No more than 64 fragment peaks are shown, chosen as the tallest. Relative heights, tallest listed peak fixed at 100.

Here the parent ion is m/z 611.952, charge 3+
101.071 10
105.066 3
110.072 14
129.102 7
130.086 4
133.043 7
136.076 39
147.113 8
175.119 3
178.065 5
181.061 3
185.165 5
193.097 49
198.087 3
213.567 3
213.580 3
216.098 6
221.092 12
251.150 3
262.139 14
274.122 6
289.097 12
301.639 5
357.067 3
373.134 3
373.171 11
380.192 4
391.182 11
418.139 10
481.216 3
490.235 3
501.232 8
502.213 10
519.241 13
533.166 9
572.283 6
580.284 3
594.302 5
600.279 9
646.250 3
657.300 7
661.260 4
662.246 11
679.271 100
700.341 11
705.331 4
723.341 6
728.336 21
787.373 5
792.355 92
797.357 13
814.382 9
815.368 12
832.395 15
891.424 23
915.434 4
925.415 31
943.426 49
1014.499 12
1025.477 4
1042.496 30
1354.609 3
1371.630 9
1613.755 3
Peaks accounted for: 147.11 (y1 +K); 262.14 (y2 +D); 391.18 (y3 +E); 519.24 (y4 +Q); 679.27 (y5 +C[+57.0215]); 792.36 (y6 +I); 891.42 (y7 +V); 1371.63 (y12); 1613.76 (y14 +EL); 221.09 (b2 +GY); 600.28 (b5 +ELH); 657.30 (b6 +G); 728.34 (b7 +A); 815.37 (b8 +S); 943.43 (b9 +Q); 1042.50 (b10 +V); 129.10 (y1-H2O); 130.09 (y1-NH3); 373.17 (y3-H2O); 501.23 (y4-H2O); 502.21 (y4-NH3); 661.26 (y5-H2O); 662.25 (y5-NH3); 1354.61 (y12-NH3); 797.36 (b8-H2O); 925.42 (b9-H2O); 1025.48 (b10-NH3); 193.10 (a2); 572.28 (a5); 700.34 (a7); 787.37 (a8); 915.43 (a9); 1014.50 (a10); 198.09 (internal SQ-H2O); 216.10 (internal SQ); 251.15 (internal LH); 274.12 (internal IC[+57.0215]); 289.10 (internal C[+57.0215]Q); 373.13 (internal QED); 380.19 (internal ELH); 418.14 (internal C[+57.0215]QE); 533.17 (internal C[+57.0215]QED); 101.07 (Q immonium); 110.07 (H immonium); 133.04 (C(cam) immonium); 136.08 (Y immonium)
Top candidate: GYELHGASQVIC[+57.0215]QEDK
Probability correct: 99%
Chemical formula: C77H120N22O28S | Calculated mass: 1832.8363 Da | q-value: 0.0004 | Observed mass: 1832.834 Da | Order taken from the database: G1-Y2, E3-L4

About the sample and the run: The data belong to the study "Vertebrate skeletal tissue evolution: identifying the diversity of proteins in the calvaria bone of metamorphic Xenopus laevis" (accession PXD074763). Origin (species): Xenopus laevis. Sample conditions: material: calvaria bone (frontoparietal); time: stage NF60 (metamorphic tadpole). Digested with trypsin. Mass spectrometer used: Q Exactive HF-X. Charge deconvolution was applied to those fragments whose charge was readable.